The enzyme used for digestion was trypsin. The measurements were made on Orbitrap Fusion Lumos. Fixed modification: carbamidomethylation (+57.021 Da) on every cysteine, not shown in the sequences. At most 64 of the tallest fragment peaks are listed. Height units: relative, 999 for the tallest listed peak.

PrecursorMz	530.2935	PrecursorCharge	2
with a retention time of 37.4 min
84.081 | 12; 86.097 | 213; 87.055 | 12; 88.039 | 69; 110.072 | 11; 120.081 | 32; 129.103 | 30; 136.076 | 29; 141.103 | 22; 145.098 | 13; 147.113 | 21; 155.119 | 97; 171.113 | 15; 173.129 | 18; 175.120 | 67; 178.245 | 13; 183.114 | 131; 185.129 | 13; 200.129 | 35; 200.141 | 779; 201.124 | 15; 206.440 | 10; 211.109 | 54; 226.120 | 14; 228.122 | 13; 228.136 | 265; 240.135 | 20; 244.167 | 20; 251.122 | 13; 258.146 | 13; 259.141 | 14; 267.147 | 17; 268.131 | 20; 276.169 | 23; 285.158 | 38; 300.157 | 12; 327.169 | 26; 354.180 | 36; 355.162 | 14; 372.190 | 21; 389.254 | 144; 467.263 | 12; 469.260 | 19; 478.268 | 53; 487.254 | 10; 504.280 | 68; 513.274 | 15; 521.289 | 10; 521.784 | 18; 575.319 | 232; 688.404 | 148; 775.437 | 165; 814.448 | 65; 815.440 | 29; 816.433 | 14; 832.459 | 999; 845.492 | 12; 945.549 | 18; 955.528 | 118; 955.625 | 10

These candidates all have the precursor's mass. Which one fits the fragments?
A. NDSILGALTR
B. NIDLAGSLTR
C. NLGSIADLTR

Choose C, NLGSIADLTR. Totals of matched b and y ions: 4 for A, 6 for B and 12 for C.

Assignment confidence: high
Assigned peaks: 175.120 y1, 276.169 y2, 389.254 y3, 504.280 y4, 575.319 y5, 688.404 y6, 775.437 y7, 832.459 y8, 945.549 y9, 228.136 b2, 285.158 b3, 372.190 b4, 259.141 y2-NH3, 487.254 y4-NH3, 814.448 y8-H2O, 211.109 b2-NH3, 267.147 b3-H2O, 268.131 b3-NH3, 354.180 b4-H2O, 355.162 b4-NH3, 467.263 b5-H2O, 87.055 a1, 200.141 a2, 521.289 prec-H2O 2+, 521.784 prec-NH3 2+, 171.113 internal LG, 173.129 internal SI-CO, 183.114 internal SI-H2O, 185.129 internal IA, 201.124 internal SI, 240.135 internal LGS-H2O, 258.146 internal LGS, 300.157 internal IAD, 86.097 immonium L/I, 88.039 immonium D